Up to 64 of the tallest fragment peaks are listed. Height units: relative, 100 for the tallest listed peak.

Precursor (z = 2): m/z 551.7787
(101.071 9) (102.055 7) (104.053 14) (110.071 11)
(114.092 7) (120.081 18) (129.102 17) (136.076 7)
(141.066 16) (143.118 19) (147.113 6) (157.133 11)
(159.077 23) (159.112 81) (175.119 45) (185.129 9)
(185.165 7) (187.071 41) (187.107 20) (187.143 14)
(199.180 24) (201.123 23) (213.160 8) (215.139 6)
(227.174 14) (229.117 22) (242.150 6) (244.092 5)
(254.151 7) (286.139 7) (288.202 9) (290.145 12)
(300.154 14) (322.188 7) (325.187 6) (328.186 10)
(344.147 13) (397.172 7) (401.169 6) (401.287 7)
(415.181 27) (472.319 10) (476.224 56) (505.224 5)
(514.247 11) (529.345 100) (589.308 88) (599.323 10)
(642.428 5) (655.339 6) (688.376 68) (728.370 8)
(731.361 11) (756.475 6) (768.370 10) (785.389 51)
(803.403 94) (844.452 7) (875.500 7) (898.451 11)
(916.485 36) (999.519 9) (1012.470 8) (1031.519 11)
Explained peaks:
a2	159.077
y1	175.119
internal VL-CO	185.165
b2	187.071
internal DL-CO	201.123
internal VL	213.160
internal DL	229.117
y2	290.145
b3	300.154
internal LDV	328.186
internal DLD	344.147
b4-H2O	397.172
b4	415.181
y3	476.224
b5	514.247
y4	589.308
y5	688.376
y6-H2O	785.389
y6	803.403
y7	916.485
y8	1031.519
ID: ADLDVLWDR [0.99]
Modifications: none
Explained intensity: 53%
Bonds covered: 8 of 8
Precursor neutral mass: 1101.543 Da
Residues whose order the peaks leave open: none
Probable second peptide in the scan: LLDQGQAGDNIGALIR (3+, m/z 551.97): b2 227.174, y2 288.202, y3 401.287, y5 529.345, y6 642.428, b6 655.339, y7 756.475, b10 1012.470

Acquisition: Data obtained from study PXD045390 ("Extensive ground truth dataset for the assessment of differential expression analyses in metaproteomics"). enzyme=trypsin. Data were collected with HCD fragmentation on Orbitrap Exploris 480.